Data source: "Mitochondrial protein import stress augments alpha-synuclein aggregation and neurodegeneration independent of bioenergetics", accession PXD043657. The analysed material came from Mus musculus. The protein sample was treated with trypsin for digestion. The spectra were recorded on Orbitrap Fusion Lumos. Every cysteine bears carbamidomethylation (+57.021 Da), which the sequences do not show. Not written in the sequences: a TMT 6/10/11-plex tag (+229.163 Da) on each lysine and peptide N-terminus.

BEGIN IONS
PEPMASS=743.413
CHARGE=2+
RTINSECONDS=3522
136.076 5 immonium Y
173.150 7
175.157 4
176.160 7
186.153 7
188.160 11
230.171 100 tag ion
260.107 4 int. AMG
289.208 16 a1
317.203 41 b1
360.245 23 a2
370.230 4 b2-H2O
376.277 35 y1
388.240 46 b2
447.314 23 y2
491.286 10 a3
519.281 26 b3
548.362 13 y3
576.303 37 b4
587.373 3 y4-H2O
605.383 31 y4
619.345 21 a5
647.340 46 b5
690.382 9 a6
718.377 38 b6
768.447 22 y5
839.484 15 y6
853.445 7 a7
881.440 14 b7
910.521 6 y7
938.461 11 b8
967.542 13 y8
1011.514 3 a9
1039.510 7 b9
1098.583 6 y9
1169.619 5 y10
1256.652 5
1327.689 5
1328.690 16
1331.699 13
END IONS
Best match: SAMGAAYGTAK - 0.99
Modified residues: only the fixed ones
Calculated monoisotopic mass: 1484.8063 Da
Explained intensity: 89%
Backbone bonds with an ion: 10 of 10
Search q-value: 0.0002
Measured neutral mass: 1484.811 Da
Specificity: one end was not made by the enzyme
Order not fixed by the main ion series: none